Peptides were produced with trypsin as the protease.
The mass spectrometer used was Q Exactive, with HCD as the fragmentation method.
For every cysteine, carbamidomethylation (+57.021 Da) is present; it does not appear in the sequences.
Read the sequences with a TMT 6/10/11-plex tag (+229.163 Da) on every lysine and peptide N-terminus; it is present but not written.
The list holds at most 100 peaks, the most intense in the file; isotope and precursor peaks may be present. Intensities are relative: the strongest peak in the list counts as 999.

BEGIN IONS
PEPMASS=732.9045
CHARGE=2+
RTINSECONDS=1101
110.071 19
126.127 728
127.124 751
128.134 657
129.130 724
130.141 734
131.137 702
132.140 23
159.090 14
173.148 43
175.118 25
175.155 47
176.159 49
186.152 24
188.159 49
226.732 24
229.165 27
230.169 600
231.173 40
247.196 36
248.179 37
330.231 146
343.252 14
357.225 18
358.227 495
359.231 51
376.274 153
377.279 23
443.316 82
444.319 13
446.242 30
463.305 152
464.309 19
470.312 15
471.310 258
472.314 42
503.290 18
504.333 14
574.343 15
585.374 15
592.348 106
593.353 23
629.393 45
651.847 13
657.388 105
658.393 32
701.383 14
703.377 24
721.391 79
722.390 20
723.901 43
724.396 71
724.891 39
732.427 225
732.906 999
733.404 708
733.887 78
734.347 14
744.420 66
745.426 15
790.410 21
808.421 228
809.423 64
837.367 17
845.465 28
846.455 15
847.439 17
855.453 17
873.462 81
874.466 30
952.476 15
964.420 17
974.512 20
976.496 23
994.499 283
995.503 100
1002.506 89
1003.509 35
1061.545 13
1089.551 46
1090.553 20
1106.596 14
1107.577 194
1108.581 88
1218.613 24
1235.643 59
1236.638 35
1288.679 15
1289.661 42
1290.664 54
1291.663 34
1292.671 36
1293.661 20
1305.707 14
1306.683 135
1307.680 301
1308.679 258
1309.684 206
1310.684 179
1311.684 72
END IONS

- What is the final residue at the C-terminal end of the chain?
  Lysine (K)

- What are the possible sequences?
  1. QIWSEESK (99%)

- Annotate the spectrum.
  376.274 -> y1, 463.305 -> y2, 592.348 -> y3, 721.391 -> y4, 808.421 -> y5, 994.499 -> y6, 1107.577 -> y7, 358.227 -> b1, 471.310 -> b2, 657.388 -> b3, 744.420 -> b4, 873.462 -> b5, 1002.506 -> b6, 574.343 -> y3-18, 703.377 -> y4-18, 790.410 -> y5-18, 976.496 -> y6-18, 855.453 -> b5-18, 330.231 -> a1, 443.316 -> a2, 629.393 -> a3, 845.465 -> a5, 974.512 -> a6, 723.901 -> precursor-18(2+), 724.396 -> precursor-17(2+), 732.906 -> precursor(2+), 159.090 -> Imm-W, 230.169 -> tag ion, 126.127 -> tag reporter, 127.124 -> tag reporter, 128.134 -> tag reporter, 129.130 -> tag reporter, 130.141 -> tag reporter, 131.137 -> tag reporter, 132.140 -> tag reporter iso1, 231.173 -> tag ion iso1, 359.231 -> b1 iso1, 377.279 -> y1 iso1, 444.319 -> a2 iso1, 464.309 -> y2 iso1, 472.314 -> b2 iso1, 593.353 -> y3 iso1, 658.393 -> b3 iso1, 722.390 -> y4 iso1, 724.891 -> precursor-17(2+) iso1, 733.404 -> precursor(2+) iso1, 745.426 -> b4 iso1, 809.423 -> y5 iso1, 846.455 -> a5 iso1, 874.466 -> b5 iso1, 995.503 -> y6 iso1, 1003.509 -> b6 iso1, 1108.581 -> y7 iso1

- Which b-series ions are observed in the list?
  b1, b2, b3, b4, b5 and b6.

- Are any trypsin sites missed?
  None present.